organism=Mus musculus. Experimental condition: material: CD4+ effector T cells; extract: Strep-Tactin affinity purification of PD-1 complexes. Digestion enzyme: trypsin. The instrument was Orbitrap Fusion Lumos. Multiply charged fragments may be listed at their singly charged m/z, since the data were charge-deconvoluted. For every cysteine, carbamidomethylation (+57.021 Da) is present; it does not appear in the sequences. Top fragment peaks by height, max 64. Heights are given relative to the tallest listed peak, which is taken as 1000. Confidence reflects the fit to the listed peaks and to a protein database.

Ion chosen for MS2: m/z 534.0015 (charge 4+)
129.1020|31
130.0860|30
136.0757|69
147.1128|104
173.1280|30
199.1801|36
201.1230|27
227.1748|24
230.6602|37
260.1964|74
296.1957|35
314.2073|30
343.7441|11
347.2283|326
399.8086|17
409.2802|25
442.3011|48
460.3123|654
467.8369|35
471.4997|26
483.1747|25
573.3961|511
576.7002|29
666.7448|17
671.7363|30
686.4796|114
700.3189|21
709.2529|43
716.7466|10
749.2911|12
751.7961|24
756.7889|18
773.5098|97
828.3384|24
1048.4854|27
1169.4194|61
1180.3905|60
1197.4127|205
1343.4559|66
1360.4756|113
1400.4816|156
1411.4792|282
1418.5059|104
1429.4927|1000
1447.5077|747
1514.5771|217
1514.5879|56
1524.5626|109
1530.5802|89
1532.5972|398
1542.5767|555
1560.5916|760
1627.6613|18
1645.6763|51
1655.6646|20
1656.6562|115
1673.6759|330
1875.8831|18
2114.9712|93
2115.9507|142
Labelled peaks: {"y1 +K": 147.11, "y2 +I": 260.20, "y3 +S": 347.23, "y4 +L": 460.31, "y4^2": 230.66, "y5 +L": 573.40, "y6 +L": 686.48, "y6^2": 343.74, "y7 +S": 773.51, "y15": 1875.88, "b9": 1197.41, "b10 +Y": 1360.48, "b11 +S": 1447.51, "b12 +L": 1560.59, "b13 +L": 1673.68, "y1-H2O": 129.10, "y1-NH3": 130.09, "y4-H2O": 442.30, "b9-NH3": 1180.39, "b10-NH3": 1343.46, "b11-H2O": 1429.49, "b12-H2O": 1542.58, "b13-H2O": 1655.66, "b13-NH3": 1656.66, "a9": 1169.42, "a12": 1532.60, "a13": 1645.68, "internal SL-CO": 173.13, "internal LL-CO": 199.18, "internal SL": 201.12, "internal LL": 227.17, "internal SLL-H2O": 296.20, "internal SLL": 314.21, "Imm-Y": 136.08}
Rank 1: QEIECQNQEYSLLLSIK, carrying a calcium ion in place of two protons (+37.947 Da) at an undetermined site
Probability: 90%
Source protein: Keratin, type I cytoskeletal 9 (KRT9, P35527) | Protein's organism: Homo sapiens | Precursor neutral mass: 2131.977 Da